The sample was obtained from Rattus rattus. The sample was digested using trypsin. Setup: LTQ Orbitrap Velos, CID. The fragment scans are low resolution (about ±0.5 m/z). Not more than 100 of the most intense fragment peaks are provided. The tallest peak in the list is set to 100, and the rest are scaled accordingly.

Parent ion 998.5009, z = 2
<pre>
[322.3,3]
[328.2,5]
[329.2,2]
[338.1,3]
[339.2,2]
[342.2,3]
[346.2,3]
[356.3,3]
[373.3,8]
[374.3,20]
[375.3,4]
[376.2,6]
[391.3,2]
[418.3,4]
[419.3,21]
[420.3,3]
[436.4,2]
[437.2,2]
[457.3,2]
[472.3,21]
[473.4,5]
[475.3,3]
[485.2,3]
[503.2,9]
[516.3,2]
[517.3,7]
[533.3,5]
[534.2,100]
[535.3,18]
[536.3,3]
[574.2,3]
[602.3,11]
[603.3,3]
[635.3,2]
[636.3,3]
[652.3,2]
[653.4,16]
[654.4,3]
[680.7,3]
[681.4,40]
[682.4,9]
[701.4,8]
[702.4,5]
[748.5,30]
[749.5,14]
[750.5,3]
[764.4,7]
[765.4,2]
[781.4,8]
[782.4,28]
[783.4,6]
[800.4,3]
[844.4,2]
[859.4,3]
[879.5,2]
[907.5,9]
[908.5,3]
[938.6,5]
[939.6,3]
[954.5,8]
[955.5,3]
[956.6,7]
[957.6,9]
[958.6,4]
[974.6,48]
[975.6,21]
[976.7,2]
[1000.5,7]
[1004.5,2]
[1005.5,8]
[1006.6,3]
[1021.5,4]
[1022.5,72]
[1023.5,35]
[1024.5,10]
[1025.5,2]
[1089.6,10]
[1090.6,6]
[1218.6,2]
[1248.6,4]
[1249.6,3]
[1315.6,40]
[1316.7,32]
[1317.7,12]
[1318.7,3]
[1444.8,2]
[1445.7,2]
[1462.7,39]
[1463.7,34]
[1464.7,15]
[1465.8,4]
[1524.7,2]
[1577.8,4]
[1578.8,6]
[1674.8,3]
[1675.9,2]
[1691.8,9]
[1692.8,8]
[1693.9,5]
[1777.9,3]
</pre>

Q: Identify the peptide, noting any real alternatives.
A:
1. (itraq8)-NDFPEDPEFEVVVR [99%]

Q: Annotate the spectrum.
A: 356.3 = y3-17 | 373.3 = y3 | 391.3 = a1 | 419.3 = b1 | 420.3 = b1 M+1 | 472.3 = y4 | 473.4 = y4 M+1 | 516.3 = b2-18 | 517.3 = b2-17 | 534.2 = b2 | 535.3 = b2 M+1 | 653.4 = a3 | 681.4 = b3 | 682.4 = b3 M+1 | 748.5 = y6 | 749.5 = y6 M+1 | 859.4 = y7-18 | 879.5 = a5 | 907.5 = b5 | 908.5 = b5 M+1 | 956.6 = y8-18 | 957.6 = y8-17 | 958.6 = y8-17 M+1 | 974.6 = y8 | 975.6 = y8 M+1 | 1004.5 = b6-18 | 1005.5 = b6-17 | 1006.6 = b6-17 M+1 | 1022.5 = b6 | 1023.5 = b6 M+1 | 1089.6 = y9 | 1090.6 = y9 M+1 | 1218.6 = y10 | 1248.6 = b8 | 1249.6 = b8 M+1 | 1315.6 = y11 | 1316.7 = y11 M+1 | 1444.8 = y12-18 | 1445.7 = y12-17 | 1462.7 = y12 | 1463.7 = y12 M+1 | 1524.7 = b10 | 1577.8 = y13

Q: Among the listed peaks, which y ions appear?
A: y3, y4, y6, y8, y9, y10, y11, y12 and y13.

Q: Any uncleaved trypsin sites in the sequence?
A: Missed cleavages: none.

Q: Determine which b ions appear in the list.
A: b1, b2, b3, b5, b6, b8 and b10.

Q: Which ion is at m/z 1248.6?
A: The signal at m/z 1248.6 is annotated b8: the first 8 residues (NDFPEDPE), charge 1+.